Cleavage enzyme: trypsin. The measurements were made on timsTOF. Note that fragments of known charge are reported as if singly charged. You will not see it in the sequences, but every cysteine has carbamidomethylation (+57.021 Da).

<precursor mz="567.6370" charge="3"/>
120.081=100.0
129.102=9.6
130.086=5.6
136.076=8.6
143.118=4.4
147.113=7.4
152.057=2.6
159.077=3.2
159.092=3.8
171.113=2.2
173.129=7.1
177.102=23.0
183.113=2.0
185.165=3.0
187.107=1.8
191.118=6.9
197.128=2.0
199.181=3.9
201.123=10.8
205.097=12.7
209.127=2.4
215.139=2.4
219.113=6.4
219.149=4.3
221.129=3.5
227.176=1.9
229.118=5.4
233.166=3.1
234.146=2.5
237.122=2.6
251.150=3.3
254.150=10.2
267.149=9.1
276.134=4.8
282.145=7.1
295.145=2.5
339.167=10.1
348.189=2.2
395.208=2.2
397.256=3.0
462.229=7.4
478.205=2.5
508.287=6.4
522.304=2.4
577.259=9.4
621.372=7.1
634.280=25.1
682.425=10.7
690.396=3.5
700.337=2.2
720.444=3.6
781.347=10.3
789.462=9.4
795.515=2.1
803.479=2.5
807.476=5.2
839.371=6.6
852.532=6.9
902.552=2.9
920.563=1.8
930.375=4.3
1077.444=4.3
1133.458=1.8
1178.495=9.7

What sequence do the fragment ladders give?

Precursor record: m/z 567.6370 | charge 3+ | neutral mass 1699.889 Da.

With water plus a proton (19.018) as the starting point, the y ladder from the C-terminus reads:
y1 147.113: +128.095 = K
y2 234.146: +87.033 = S
y3 348.189: +114.043 = N
y(n) 462.229: +114.040 = a mass that would fit N, or G + G
y(n) 577.259: +115.030 = a mass that would fit D
y(n) 634.280: +57.021 = G
y(n) 781.347: +147.067 = F
Delta (MH+ - last y): 919.55 = a stretch that the mass alone does not identify

The b series is read from the N-terminus and starts from a proton (1.007):
b2 201.123: +200.116 = maybe L/I + S, or T + V; order not shown
b4 395.208: +194.085 = maybe G + H; order not shown
b5 508.287: +113.079 = L/I
b6 621.372: +113.085 = L/I
b7 720.444: +99.072 = V
b8 807.476: +87.032 = S
b9 920.563: +113.087 = L/I

Reading, N- to C-terminus: [200.116][194.085]LLVSLFG[115.030][114.040]NSK (unresolved stretches are given as masses). L stands for leucine or isoleucine, which have the same mass.

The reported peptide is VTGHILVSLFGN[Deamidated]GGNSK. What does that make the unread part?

200.116 = VT (calculated 200.116)
194.085 = GH (calculated 194.080)
115.030 = N[Deamidated] (calculated 115.027)
114.040 = GG (calculated 114.043)
Calculated mass 1699.889 Da; observed 1699.889 Da.

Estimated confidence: 99%
Fragment assignments: imm(F) (120.081), y7 (634.280), int FG-CO (177.102), int FG (205.097), b2 (201.123), y8 (781.347), y1-H2O (129.102), b8-H2O (789.462), y6 (577.259), y5 (462.229), y1 (147.113), a2 (173.129), b6 (621.372), b5 (508.287), y1-NH3 (130.086), b8 (807.476), int IL-CO (199.181), b7 (720.444), int HI (251.150), int TG (159.077), b9-H2O (902.552), y2 (234.146), b4 (395.208), y3 (348.189), b2-H2O (183.113), int IL (227.176), int VS (187.107), b9 (920.563)